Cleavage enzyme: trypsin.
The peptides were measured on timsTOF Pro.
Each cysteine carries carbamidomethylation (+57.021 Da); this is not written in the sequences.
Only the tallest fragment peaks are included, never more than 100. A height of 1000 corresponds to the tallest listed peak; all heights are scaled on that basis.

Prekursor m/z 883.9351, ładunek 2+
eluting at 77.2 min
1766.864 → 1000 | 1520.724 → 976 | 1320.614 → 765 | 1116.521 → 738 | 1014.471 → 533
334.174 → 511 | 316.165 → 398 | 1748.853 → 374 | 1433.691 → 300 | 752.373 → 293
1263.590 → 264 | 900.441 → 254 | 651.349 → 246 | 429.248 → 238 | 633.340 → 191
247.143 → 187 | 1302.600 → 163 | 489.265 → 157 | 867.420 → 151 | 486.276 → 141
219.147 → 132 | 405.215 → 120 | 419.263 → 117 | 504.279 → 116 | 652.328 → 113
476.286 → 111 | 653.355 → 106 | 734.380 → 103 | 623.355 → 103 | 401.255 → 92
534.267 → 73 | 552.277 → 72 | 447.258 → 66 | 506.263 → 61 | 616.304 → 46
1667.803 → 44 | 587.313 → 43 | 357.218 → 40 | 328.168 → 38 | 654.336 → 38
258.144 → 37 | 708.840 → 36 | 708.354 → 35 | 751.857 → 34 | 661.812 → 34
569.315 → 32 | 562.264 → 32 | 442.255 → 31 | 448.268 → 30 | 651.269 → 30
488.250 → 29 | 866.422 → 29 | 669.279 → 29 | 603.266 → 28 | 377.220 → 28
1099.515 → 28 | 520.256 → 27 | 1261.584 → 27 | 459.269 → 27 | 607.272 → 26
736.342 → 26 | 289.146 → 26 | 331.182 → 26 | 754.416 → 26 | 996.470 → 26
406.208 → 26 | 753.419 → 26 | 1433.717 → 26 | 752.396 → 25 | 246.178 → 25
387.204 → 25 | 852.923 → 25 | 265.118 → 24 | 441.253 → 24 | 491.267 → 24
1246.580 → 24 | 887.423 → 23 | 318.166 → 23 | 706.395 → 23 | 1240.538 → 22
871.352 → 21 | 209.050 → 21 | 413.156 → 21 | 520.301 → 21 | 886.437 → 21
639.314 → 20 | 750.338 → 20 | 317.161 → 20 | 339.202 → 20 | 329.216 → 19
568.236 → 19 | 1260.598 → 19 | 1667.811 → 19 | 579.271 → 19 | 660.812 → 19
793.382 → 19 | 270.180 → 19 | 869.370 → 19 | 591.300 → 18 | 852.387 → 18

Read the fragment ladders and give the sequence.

Taking the precursor at m/z 883.9351 with its charge of 2+, we get a neutral mass of 1765.856 Da.

y series, reading in from the C-terminus, initial value water plus a proton (19.018):
y2 246.178: +227.160 = possibly K + V
y4 489.265: +243.087 = possibly D + Q, or E + N, or G + W
y5 652.328: +163.063 = Y
y7 900.441: +248.113 = possibly F + T
y9 1116.521: +216.080 = possibly D + T, or E + S
y10 1263.590: +147.069 = F
y11 1320.614: +57.024 = G
y12 1433.691: +113.077 = L/I
y13 1520.724: +87.033 = S
y14 1667.803: +147.079 = F
Last y -> MH+ (whole peptide): 99.06 = V

b series read N-terminus first; origin at a proton (1.007):
b2 247.143: +246.136 = possibly F + V
b3 334.174: +87.031 = S
b4 447.258: +113.084 = L/I
b5 504.279: +57.021 = G
b6 651.349: +147.070 = F
b7 752.396: +101.047 = T
b8 867.420: +115.024 = D

That gives VFSLGFTD{248.113}Y{243.087}{227.160}; these steps do not settle the rest. Mass does not tell L from I, so L stands for either.

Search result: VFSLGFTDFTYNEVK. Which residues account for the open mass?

248.113: FT, 248.116 by calculation
243.087: NE, 243.086 by calculation
227.160: VK, 227.163 by calculation
Peptide mass: 1765.856 Da (calculated).

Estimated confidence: 99%
Labelled peaks: 246.178: y2, 489.265: y4, 652.328: y5, 900.441: y7, 1116.521: y9, 1263.590: y10, 1320.614: y11, 660.812: y11^2+, 1433.691: y12, 1520.724: y13, 1667.803: y14, 247.143: b2, 334.174: b3, 447.258: b4, 504.279: b5, 651.349: b6, 752.396: b7, 867.420: b8, 357.218: y3-H2O, 736.342: y6-NH3, 1302.600: y11-H2O, 708.354: y12-H2O^2+, 708.840: y12-NH3^2+, 751.857: y13-H2O^2+, 316.165: b3-H2O, 429.248: b4-H2O, 486.276: b5-H2O, 633.340: b6-H2O, 734.380: b7-H2O, 996.470: b9-H2O, 1260.598: b11-H2O, 219.147: a2, 419.263: a4, 476.286: a5, 623.355: a6, 1766.864: prec, 258.144: int(SLG), 265.118: int(TY), 405.215: int(FSLG)